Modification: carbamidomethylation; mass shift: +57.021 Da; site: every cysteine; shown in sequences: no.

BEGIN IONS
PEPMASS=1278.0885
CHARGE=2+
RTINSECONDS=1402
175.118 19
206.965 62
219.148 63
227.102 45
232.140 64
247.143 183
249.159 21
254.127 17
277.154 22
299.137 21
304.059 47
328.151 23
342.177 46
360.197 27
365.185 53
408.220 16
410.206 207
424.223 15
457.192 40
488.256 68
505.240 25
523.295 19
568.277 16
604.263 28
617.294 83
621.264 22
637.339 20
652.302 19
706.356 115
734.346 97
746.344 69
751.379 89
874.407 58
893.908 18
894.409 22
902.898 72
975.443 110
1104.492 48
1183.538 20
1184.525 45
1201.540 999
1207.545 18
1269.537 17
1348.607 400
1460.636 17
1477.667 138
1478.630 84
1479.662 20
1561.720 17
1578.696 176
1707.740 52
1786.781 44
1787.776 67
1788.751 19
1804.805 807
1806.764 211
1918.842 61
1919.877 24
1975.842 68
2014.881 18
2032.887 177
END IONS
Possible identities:
  VFYLGGNPETEFPETQEEQQGR (prob. 99%)
Modified residues: none | Elemental formula: C112H163N29O40 | Precursor mass error: +0.5 ppm | Intensity explained: 85% | Bonds covered: 20 of 21 | Residues the ladder does not order: V1-F2
Marked peaks: [(175.118, "y1"), (232.140, "y2"), (360.197, "y3"), (488.256, "y4"), (617.294, "y5"), (746.344, "y6"), (874.407, "y7"), (975.443, "y8"), (1104.492, "y9"), (1201.540, "y10"), (1348.607, "y11"), (1477.667, "y12"), (1578.696, "y13"), (1707.740, "y14"), (1804.805, "y15"), (902.898, "y15²⁺"), (1918.842, "y16"), (1975.842, "y17"), (2032.887, "y18"), (247.143, "b2"), (410.206, "b3"), (523.295, "b4"), (637.339, "b6"), (751.379, "b7"), (1207.545, "b11"), (1183.538, "y10-H2O"), (1184.525, "y10-NH3"), (1460.636, "y12-NH3"), (1786.781, "y15-H2O"), (1787.776, "y15-NH3"), (893.908, "y15-H2O²⁺"), (2014.881, "y18-H2O"), (734.346, "b7-NH3"), (219.148, "a2"), (227.102, "int(PE)"), (249.159, "int(YL-CO)"), (277.154, "int(YL)"), (328.151, "int(PET)"), (342.177, "int(LGGN)"), (424.223, "int(FYL)"), (457.192, "int(PETE)"), (604.263, "int(PETEF)"), (894.409, "y15-H2O²⁺ isotope")]

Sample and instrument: Digestion of the proteins employed trypsin. The spectra come from Q Exactive HF, and fragmentation was by HCD.